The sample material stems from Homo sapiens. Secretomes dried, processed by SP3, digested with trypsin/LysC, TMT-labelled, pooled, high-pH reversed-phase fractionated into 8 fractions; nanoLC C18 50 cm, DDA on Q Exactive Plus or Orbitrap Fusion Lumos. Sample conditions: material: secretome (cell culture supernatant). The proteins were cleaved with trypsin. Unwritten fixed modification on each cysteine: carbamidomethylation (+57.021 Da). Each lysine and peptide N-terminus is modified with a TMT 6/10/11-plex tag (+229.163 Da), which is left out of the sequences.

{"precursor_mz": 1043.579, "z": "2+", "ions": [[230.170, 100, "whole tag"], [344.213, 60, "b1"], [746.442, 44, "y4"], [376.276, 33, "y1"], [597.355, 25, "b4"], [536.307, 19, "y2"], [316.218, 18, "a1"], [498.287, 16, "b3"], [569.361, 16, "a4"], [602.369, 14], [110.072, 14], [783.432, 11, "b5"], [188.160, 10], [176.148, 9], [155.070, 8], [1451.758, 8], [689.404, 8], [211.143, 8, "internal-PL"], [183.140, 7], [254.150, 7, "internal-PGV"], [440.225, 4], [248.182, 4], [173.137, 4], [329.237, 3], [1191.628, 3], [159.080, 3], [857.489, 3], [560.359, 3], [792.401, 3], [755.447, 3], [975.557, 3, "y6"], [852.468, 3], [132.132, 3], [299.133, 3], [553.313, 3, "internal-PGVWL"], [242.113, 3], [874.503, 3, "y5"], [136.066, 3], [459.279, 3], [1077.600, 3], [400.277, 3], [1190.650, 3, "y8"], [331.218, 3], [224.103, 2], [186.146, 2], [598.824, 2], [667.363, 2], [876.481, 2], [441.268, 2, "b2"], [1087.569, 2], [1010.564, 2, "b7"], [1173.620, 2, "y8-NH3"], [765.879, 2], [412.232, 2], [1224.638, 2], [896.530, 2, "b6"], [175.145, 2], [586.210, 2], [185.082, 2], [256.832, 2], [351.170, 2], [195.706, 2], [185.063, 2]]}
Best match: NPGVWLNTTQPLCK
Confidence: 0.99
Could also be: none in contention
Modifications: only the fixed ones; Calculated monoisotopic mass: 2085.1447 Da; Intensity explained: 69%; Backbone bonds with an ion: 12 of 13; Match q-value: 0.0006; Protein: Methyl-CpG-binding domain protein 3 (MBD3, O95983); Residues: 203-216; Organism: Homo sapiens; Measured neutral mass: 2085.143 Da